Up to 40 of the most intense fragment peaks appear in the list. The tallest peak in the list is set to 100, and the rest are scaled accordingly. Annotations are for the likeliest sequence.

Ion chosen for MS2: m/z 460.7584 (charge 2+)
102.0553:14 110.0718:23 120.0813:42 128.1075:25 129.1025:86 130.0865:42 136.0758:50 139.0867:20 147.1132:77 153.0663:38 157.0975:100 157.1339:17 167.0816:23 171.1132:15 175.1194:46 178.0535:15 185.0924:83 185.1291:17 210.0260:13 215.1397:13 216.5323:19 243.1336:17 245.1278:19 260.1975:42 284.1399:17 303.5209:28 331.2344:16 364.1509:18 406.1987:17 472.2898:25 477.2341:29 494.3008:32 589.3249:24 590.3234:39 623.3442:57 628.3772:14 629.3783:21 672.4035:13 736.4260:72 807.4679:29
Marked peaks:
147.1132 → y1 +K
260.1975 → y2 +I
331.2344 → y3 +A
494.3008 → y4 +Y
623.3442 → y5 +E
736.4260 → y6 +I
807.4679 → y7 +A
185.0924 → b2 +[+42.0106]-AA
129.1025 → y1-H2O
130.0865 → y1-NH3
167.0816 → b2-H2O
157.0975 → a2
157.1339 → int(AI-CO)
185.1291 → int(AI)
215.1397 → int(IE-CO)
243.1336 → int(IE)
364.1509 → int(EYA)
406.1987 → int(IEY)
477.2341 → int(AIEY)
102.0553 → Imm-E
136.0758 → Imm-Y
Candidate: [+42.0106]-AAIEYAIK (0.85); alternatively other (0.15)
PTMs: acetylation on the N-terminus
Chemical formula: C43H69N9O13
Calculated mass: 919.5015 Da
Error: +0.8 ppm
Bonds covered: 7 of 7
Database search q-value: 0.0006
Observed mass: 919.502 Da
Stretches of unproven order: none

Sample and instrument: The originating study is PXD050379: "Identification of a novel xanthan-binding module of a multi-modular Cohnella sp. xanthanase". The specimen is from Cohnella sp. Sample details: strain: 56 VKM B-36720; genome: JAZDQE000000000; material: culture supernatant (secretome); extract: in-gel tryptic digest. Digestion was done with trypsin. Fragmentation was carried out by HCD, with Q Exactive HF as the instrument.